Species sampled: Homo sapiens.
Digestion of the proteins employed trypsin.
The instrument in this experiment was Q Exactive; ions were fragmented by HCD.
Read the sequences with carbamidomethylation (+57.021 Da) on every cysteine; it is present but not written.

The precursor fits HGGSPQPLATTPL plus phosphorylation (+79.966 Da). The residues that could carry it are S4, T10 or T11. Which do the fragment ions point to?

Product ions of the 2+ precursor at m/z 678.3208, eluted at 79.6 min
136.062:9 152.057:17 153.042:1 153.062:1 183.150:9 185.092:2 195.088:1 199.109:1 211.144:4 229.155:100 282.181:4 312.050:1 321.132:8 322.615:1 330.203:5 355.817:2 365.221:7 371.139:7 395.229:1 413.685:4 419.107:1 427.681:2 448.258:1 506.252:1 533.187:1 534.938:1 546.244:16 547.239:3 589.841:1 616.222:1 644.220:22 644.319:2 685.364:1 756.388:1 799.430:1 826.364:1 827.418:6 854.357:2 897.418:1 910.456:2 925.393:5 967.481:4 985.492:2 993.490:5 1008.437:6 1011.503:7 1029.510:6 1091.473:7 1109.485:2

The modification is on S4: HGGS[Phospho]PQPLATTPL. S4 accounts for b7^2 at 371.139, b6 at 644.220 and b9 at 925.393, which T10 cannot do. Looking at y3 at 330.203, b7^2 at 371.139 and b6 at 644.220, the match is with S4, not with T11.

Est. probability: 99%
Labelled peaks: 195.09 is b2, 199.11 is internal TP, 211.14 is y2-H2O, 229.16 is y2, 282.18 is internal PLA, 321.13 is b4-H3PO4, 322.62 is b6^2, 330.20 is y3, 371.14 is b7^2, 419.11 is b4, 427.68 is b8^2, 546.24 is b6-H3PO4, 616.22 is a6, 644.22 is b6, 826.36 is a8, 827.42 is b9-H3PO4, 854.36 is b8, 925.39 is b9, 1008.44 is b10-H2O, 1029.51 is b11-H3PO4, 1109.49 is b11-H2O